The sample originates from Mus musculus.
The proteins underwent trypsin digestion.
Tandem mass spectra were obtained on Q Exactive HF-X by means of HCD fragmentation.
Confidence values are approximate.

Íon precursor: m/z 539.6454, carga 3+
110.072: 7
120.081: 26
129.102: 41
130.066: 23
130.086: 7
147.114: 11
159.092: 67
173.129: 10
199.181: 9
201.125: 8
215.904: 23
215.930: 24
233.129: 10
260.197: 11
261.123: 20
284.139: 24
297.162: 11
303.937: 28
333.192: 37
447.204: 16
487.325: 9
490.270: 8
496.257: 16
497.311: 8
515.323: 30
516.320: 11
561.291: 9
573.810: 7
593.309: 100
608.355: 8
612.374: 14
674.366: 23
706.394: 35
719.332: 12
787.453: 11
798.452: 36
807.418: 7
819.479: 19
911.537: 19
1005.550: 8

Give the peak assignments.
593.309: y4, 159.092: imm. W, 129.102: y1-H2O, 333.192: y2, 798.452: b7, 706.394: y5, 515.323: b5, 284.139: int. PW, 261.123: int. PY, 819.479: y6, 911.537: b8, 447.204: int. PYW, 496.257: y3, 612.374: b6, 297.162: y4++, 147.114: y1, 173.129: int. SL-CO, 233.129: int. PY-CO, 487.325: a5, 1005.550: y7, 497.311: b5-H2O, 201.125: int. SL, 608.355: y9++, 130.086: y1-NH3

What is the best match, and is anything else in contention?
KVSSLPWLLPYWK (confidence 0.99)

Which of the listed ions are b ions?
b5, b6, b7 and b8.

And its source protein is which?
Isoamyl acetate-hydrolyzing esterase 1 homolog (Iah1, Q9DB29), residues 220 to 232.

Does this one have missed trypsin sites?
n = 1; after K1.

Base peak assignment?
m/z 593.309: y4, the last 4 residues (PYWK), charge 1+.